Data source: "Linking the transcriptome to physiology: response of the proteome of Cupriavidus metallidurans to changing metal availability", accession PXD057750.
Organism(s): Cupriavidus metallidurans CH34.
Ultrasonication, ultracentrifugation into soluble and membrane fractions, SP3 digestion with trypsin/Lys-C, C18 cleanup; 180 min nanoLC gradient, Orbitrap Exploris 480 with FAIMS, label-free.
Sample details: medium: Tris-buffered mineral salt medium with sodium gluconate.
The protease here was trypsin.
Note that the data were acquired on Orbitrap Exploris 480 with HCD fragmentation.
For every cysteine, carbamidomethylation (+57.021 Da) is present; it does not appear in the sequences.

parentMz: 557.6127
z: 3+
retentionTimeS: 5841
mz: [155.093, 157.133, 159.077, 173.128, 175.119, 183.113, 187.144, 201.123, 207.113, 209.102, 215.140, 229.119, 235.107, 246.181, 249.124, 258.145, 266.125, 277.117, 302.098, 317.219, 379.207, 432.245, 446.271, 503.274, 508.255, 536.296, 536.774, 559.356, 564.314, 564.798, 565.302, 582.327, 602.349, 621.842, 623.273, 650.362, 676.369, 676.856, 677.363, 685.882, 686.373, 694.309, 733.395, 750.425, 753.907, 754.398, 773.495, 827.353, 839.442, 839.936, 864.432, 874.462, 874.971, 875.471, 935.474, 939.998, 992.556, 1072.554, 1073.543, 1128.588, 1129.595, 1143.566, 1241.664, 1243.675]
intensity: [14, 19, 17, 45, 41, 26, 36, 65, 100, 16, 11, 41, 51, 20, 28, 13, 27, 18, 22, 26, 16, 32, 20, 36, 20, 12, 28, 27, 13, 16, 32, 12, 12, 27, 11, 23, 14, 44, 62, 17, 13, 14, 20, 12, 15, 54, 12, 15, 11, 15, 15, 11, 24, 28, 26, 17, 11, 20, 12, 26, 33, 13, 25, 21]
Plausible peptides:
* LDADIAHAMMGIN[+0.9840]AVK, 99%
Formula: C71H119N19O23S2 | Error: -0.3 ppm | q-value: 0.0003 | Protein: Chorismate synthase (aroC, Q1LPA2) | Residues whose order the peaks leave open: L1-D2, A3-I5, G11-I12, V15-K16
Fragment assignments: 201.123 [a2]; 229.119 [b2]; 246.181 [y2]; 317.219 [y3]; 432.245 [y4]; 536.774 [y10 2+]; 602.349 [y6]; 733.395 [y7]; 864.432 [y8]; 935.474 [y9]; 1143.566 [y11]